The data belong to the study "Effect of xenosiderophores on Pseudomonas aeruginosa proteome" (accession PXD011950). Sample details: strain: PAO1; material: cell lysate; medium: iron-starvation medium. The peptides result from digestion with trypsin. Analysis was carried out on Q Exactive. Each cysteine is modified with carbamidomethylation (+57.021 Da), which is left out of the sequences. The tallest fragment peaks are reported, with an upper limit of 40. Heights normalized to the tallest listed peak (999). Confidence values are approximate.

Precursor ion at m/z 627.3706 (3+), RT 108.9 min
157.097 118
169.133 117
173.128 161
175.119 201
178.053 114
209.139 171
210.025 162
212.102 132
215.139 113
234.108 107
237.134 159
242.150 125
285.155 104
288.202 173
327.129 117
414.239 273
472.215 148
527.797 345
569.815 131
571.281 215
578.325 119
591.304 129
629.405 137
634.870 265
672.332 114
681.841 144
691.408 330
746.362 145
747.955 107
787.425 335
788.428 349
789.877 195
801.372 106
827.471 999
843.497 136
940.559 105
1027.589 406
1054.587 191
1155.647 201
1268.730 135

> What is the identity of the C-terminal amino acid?
Arginine, symbol R.

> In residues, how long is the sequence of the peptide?
The peptide is 17 residues long.

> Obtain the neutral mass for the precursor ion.
With 1.00728 as the proton mass, (m/z − 1.00728) × 3 = 1879.090 Da.

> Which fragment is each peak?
{"b(2)+": 157.097, "y(1)+": 175.119, "internal PN": 212.102, "internal TL": 215.139, "internal LQ": 242.150, "b(3)+": 285.155, "y(7)++": 414.239, "y(10)-NH3++": 569.815, "y(10)++": 578.325, "y(11)++": 634.870, "y(12)++": 691.408, "y(13)++": 747.955, "y(7)+": 827.471, "y(9)+": 1027.589, "y(10)+": 1155.647, "y(11)+": 1268.730}

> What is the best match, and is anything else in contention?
{"VGQTLLLQSLPNLKAER": 0.99}

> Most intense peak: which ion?
m/z 827.471 = y(7)+; the last 7 residues (PNLKAER), charge 1+.

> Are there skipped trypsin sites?
Missed cleavage count: 1; located after K14.